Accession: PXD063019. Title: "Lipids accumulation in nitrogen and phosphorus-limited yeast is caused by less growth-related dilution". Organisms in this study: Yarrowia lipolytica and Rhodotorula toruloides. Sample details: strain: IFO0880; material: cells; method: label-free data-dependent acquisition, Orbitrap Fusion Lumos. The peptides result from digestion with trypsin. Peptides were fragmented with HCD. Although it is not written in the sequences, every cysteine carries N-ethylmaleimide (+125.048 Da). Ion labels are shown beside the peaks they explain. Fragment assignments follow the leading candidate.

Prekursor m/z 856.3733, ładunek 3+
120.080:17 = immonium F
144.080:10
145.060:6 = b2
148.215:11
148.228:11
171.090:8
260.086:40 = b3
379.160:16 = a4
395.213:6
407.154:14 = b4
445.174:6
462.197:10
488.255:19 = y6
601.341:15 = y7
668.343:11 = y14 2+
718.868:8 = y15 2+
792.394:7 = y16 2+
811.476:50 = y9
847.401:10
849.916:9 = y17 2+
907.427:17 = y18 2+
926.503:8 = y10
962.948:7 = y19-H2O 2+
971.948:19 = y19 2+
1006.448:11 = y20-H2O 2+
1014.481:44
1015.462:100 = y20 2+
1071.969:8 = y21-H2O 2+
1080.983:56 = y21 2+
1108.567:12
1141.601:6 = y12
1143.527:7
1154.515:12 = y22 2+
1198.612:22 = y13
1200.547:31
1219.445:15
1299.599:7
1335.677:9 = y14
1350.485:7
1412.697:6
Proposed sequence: SGDFMSEDDFTHGSQDPILGAGGAR (confidence 0.99)
Calculated monoisotopic mass: 2566.1030 Da
Mass error: -1.9 ppm
Bond coverage: 16 of 24